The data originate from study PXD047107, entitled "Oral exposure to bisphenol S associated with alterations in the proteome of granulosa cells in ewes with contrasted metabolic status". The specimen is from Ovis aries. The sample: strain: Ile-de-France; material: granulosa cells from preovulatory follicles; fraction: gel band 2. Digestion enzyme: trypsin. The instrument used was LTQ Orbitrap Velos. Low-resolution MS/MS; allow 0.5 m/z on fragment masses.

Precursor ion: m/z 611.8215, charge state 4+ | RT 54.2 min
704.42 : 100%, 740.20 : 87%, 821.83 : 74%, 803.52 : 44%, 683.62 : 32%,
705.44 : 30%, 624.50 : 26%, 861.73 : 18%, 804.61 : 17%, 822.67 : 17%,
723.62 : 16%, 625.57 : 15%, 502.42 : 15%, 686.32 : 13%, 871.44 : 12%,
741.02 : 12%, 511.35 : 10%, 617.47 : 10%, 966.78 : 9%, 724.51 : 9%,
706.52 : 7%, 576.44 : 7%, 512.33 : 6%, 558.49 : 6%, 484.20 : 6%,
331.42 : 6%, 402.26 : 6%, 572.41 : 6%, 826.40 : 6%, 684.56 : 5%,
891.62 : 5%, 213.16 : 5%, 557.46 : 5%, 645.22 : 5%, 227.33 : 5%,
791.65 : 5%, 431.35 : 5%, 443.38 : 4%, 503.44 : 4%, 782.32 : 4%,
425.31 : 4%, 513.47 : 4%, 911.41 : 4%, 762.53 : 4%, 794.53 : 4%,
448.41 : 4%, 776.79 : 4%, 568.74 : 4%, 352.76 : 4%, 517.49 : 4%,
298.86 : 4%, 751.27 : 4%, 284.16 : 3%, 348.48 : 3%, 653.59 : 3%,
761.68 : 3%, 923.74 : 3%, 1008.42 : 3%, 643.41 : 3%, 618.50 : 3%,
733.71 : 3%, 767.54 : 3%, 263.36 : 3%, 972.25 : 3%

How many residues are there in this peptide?
22 residues in total.

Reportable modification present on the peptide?
No reportable modification.

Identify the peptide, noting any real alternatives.
- SRLPGIVAEGRNDLYVSDAFHK | 99%

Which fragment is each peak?
y6 at 704.42, b14++ at 740.20, b15++ at 821.83, y7 at 803.52, b13++ at 683.62, y6 iso1 at 705.44, b6 at 624.50, y15++ at 861.73, y7 iso1 at 804.61, b7 at 723.62, y4 at 502.42, b16++ at 871.44, b5 at 511.35, y5 at 617.47, y8 at 966.78, b7 iso1 at 724.51, y3 at 431.35, y4 iso1 at 503.44, b8 at 794.53, y13++ at 761.68, b9 at 923.74, y5 iso1 at 618.50, b18++ at 972.25

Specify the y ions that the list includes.
y3, y4, y5, y6, y7, y8, y13 and y15.

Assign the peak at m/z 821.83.
That's b15++ at m/z 821.83, in other words the first 15 residues (SRLPGIVAEGRNDLY), charge 2+.